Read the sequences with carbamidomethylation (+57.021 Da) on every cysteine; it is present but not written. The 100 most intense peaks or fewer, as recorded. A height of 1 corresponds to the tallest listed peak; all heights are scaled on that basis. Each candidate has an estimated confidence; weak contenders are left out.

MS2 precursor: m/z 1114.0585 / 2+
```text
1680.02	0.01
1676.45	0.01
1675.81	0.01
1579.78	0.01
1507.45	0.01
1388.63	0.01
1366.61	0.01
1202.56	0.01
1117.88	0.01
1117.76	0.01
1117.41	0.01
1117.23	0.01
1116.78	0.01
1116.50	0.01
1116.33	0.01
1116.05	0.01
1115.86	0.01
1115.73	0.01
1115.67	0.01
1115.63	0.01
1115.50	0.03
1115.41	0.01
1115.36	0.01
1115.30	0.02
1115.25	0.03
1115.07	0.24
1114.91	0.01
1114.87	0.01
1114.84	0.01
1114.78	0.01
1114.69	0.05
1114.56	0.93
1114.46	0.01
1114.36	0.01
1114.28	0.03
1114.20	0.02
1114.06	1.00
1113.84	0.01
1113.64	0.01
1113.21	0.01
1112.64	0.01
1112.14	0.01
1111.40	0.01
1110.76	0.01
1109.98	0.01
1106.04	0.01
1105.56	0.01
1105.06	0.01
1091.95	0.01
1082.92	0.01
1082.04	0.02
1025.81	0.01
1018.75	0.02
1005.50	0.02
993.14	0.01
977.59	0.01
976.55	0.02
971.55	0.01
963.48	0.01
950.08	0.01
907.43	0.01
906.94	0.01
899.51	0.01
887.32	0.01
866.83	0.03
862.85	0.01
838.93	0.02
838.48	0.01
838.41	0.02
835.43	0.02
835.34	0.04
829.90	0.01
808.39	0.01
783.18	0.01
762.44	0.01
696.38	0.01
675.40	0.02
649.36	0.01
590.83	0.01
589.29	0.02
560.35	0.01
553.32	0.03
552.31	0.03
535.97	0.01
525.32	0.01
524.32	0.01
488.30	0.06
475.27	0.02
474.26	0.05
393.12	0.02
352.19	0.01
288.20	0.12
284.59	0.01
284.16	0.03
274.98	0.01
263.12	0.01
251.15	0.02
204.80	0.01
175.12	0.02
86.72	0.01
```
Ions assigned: 175.12: y1 | 288.20: y2 | 474.26: y4 | 589.29: y5 | 1366.61: y11 | 1675.81: y14 | 838.41: y14^2+ | 906.94: y15^2+ | 963.48: y16^2+ | 552.31: b5 | 649.36: b6 | 762.44: b7 | 829.90: y14-NH3^2+ | 1005.50: y17-NH3^2+ | 284.16: b3-H2O | 524.32: a5 | 1105.06: p-H2O^2+ | 1114.06: p^2+ | 352.19: internal TLH | 475.27: y4 13C | 1105.56: p-H2O^2+ 13C
Matches:
1. LSTLHPIVNHPHYEDADLR - secure, 99%
Molecular formula: C99H151N29O30; Calculated mass: 2226.1182 Da; Precursor error: -7.1 ppm; Share of listed intensity explained: 40%; Bond coverage: 10 of 18; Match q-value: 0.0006; Protein match: Dpy-19 like 2 (DPY19L2, A0A3Q2GVU4); Residues: 663-681; Organism: Equus caballus; Measured neutral mass: 2226.102 Da; Order not fixed by the main ion series: L1-T3, N9-E14, A16-D17

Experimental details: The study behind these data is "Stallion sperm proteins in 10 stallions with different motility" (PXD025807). Source organism: Equus caballus. Experimental condition: material: spermatozoa; method: reversed-phase UHPLC, positive ESI, Q-TOF, auto MS/MS, label-free. The peptides result from digestion with trypsin. The data were collected using CID fragmentation.